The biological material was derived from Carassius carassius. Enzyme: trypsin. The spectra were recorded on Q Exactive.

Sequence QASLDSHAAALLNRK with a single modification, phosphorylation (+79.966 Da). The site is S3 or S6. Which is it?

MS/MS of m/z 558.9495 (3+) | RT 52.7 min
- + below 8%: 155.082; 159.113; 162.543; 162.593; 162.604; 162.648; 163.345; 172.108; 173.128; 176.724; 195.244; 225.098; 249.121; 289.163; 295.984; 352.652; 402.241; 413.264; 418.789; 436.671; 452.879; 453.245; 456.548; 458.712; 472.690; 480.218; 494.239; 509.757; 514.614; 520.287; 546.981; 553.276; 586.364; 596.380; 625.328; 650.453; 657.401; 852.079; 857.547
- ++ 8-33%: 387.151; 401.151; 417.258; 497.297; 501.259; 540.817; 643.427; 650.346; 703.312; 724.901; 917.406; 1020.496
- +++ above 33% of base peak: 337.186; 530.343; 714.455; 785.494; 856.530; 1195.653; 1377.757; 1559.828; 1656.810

Ion(s) y10++ at 540.817 and y11 at 1195.653: match for S3, no match for S6. The site is S3: QAS(ph)LDSHAAALLNRK.

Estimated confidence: 0.99
Identified fragments: 1195.65 -> y11, 785.49 -> y7, 530.34 -> y4, 714.46 -> y6, 856.53 -> y8, 1377.76 -> y13-H3PO4, 540.82 -> y10++, 643.43 -> y5, 417.26 -> y3, 401.15 -> b7-H2O++, 724.90 -> y14-H3PO4++, 497.30 -> y9++, 553.28 -> parent-NH3+++, 436.67 -> b8-H2O++, 225.10 -> SH internal, 172.11 -> a2